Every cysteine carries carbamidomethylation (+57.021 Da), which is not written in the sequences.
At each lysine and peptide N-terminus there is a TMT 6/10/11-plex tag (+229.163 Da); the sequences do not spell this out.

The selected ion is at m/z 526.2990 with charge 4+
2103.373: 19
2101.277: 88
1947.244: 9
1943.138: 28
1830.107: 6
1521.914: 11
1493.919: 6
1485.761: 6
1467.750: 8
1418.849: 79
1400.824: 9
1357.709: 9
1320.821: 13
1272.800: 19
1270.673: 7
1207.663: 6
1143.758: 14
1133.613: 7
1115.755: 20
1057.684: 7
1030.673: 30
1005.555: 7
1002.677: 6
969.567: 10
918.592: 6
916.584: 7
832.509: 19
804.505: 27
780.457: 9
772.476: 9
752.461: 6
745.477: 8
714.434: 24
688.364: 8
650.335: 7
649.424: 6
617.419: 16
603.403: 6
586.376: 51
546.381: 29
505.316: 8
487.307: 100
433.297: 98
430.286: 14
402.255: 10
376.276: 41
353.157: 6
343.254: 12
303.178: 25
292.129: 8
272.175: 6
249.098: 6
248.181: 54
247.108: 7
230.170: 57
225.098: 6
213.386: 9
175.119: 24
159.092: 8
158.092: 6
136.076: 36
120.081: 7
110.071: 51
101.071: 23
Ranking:
1) LSGVQYQQHSQALGK (prob. 99%)
Modifications: only the fixed ones
Formula: C87[13C]8H154N24[15N]2O27
Intensity explained: 51%
Bond coverage: 13 of 14
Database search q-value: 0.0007
Peak identities: 376.28 = y1; 433.30 = y2; 546.38 = y3; 617.42 = y4; 745.48 = y5; 832.51 = y6; 969.57 = y7; 343.25 = b1; 430.29 = b2; 487.31 = b3; 586.38 = b4; 714.43 = b5; 1005.56 = b7; 1133.61 = b8; 1270.67 = b9; 1357.71 = b10; 1485.76 = b11; 1207.66 = y9-H2O; 1467.75 = b11-H2O; 225.10 = int HS; 292.13 = int QY; 353.16 = int QHS; 101.07 = imm(Q); 110.07 = imm(H); 136.08 = imm(Y); 230.17 = tag ion

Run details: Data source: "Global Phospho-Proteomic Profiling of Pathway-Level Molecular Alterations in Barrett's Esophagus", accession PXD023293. Sample origin: Homo sapiens. enzyme=trypsin. Analysis was carried out on Q Exactive HF-X. Charge deconvolution was applied to those fragments whose charge was readable.